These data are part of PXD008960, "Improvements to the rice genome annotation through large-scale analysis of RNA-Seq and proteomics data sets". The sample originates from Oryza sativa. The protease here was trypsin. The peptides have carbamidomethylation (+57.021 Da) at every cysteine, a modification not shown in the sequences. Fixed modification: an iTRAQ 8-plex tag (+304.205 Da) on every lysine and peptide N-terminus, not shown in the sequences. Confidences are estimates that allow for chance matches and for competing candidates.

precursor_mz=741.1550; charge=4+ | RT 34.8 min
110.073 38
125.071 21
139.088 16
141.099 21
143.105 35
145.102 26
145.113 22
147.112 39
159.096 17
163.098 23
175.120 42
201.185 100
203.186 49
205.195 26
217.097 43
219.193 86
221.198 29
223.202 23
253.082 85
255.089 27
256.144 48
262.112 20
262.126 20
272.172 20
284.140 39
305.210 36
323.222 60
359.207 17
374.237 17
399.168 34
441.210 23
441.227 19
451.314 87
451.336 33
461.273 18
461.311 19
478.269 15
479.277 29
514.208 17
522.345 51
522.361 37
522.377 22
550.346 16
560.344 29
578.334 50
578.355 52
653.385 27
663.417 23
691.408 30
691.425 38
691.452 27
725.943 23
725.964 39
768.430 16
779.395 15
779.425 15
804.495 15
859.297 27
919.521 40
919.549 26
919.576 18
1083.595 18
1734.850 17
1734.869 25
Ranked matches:
* SSVLLDVKPWDDETDMAK 0.99
Mods: only the fixed ones
Calculated monoisotopic mass: 2960.5933 Da
Matched intensity: 23%
Bonds covered: 9 of 17
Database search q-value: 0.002
Residues whose order the peaks leave open: S1-S2, L5-D6, V7-K8, P9-T14
Peak identities:
159.096 W immonium
399.168 PWD internal
451.314 y1
461.273 b2-H2O
479.277 b2
522.361 y2
550.346 a3
560.344 b3-H2O
578.355 b3
653.385 y3
691.425 b4
725.964 b8++
768.430 y4
919.549 b6